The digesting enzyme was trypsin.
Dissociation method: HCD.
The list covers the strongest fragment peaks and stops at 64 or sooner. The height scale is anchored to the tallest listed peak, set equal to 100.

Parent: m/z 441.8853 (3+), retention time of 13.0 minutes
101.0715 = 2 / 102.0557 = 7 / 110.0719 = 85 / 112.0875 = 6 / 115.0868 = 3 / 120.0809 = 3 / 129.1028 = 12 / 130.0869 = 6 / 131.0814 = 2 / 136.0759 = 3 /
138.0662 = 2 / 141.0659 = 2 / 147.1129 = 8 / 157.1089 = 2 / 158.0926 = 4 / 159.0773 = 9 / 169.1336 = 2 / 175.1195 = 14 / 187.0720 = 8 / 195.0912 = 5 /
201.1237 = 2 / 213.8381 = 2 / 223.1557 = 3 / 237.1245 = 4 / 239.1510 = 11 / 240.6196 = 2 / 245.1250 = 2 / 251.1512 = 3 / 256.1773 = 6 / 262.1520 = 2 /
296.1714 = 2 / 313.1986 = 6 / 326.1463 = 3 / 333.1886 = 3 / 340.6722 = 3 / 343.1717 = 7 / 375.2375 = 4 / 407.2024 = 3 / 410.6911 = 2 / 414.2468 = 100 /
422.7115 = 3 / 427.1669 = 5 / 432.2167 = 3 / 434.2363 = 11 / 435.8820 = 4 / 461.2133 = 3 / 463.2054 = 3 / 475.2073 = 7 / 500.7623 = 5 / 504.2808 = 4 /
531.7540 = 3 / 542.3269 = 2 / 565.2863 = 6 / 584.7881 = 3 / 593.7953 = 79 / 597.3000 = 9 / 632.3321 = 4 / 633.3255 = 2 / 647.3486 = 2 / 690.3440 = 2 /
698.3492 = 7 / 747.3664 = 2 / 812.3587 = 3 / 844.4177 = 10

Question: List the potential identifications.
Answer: HGERPGGEELSR 0.99

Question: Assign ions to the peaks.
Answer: 175.1195: y1 | 262.1520: y2 | 375.2375: y3 | 504.2808: y4 | 633.3255: y5 | 690.3440: y6 | 747.3664: y7 | 844.4177: y8 | 422.7115: y8(2+) | 500.7623: y9(2+) | 565.2863: y10(2+) | 593.7953: y11(2+) | 195.0912: b2 | 240.6196: b4(2+) | 410.6911: b8(2+) | 475.2073: b9(2+) | 531.7540: b10(2+) | 157.1089: y1-H2O | 158.0926: y1-NH3 | 245.1250: y2-NH3 | 584.7881: y11-H2O(2+) | 463.2054: b4-NH3 | 435.8820: p-H2O(3+) | 201.1237: LS internal | 343.1717: GER internal | 102.0557: immonium E | 110.0719: immonium H | 112.0875: immonium R-NH3
Probably mixed in: DATYTSAR (2+, m/z 442.71): 187.0720: b2 | 333.1886: y3 | 434.2363: y4 | 597.3000: y5 | 698.3492: y6